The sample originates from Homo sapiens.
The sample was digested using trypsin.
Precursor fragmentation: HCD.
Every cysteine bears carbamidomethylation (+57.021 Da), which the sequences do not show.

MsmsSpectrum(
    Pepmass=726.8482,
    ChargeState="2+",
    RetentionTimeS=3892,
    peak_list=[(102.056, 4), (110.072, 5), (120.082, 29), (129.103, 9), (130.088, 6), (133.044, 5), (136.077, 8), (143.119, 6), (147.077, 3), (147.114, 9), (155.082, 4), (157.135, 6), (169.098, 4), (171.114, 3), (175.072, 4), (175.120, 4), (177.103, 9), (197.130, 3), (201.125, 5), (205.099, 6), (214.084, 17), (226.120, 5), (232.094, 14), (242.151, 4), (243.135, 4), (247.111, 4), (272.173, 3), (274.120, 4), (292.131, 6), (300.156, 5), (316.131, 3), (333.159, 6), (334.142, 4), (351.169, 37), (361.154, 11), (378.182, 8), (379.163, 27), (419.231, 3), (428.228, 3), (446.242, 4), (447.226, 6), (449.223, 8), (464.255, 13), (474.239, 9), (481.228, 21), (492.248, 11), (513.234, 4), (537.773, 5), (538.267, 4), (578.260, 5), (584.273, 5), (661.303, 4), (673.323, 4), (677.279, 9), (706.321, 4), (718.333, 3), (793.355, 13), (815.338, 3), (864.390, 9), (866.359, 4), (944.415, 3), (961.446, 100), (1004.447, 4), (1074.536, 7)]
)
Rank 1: SSGFLPASQQ(deam)ACAK (prob. 90%); SSGFLPASQ(deam)QACAK (prob. 10%)
Mods: deamidation on Q10; Calculated mass: 1451.6715 Da; Error: +7.1 ppm; Share of listed intensity explained: 77%; Bond coverage: 11 of 13; Protein: Transmembrane protein 214 (TMEM214, Q6NUQ4); Taxon: Homo sapiens; Residues whose order the peaks leave open: C12-A13
Peak assignments for the leading candidate:
m/z 147.11: y1+
m/z 378.18: y3+
m/z 449.22: y4+
m/z 578.26: y5+
m/z 706.32: y6+
m/z 793.36: y7+
m/z 864.39: y8+
m/z 961.45: y9+
m/z 481.23: y9++
m/z 1074.54: y10+
m/z 537.77: y10++
m/z 175.07: b2+
m/z 232.09: b3+
m/z 379.16: b4+
m/z 492.25: b5+
m/z 129.10: y1-H2O+
m/z 130.09: y1-NH3+
m/z 201.13: y2-NH3+
m/z 944.42: y9-NH3+
m/z 214.08: b3-H2O+
m/z 361.15: b4-H2O+
m/z 474.24: b5-H2O+
m/z 147.08: a2+
m/z 351.17: a4+
m/z 464.26: a5+
m/z 718.33: prec-NH3++
m/z 169.10: int PA
m/z 177.10: int GF-CO
m/z 205.10: int GF
m/z 274.12: int SGF-H2O
m/z 292.13: int SGF
m/z 513.23: int PASQQ(deam)
m/z 584.27: int PASQQ(deam)A
m/z 120.08: immonium F
m/z 133.04: immonium C(cam)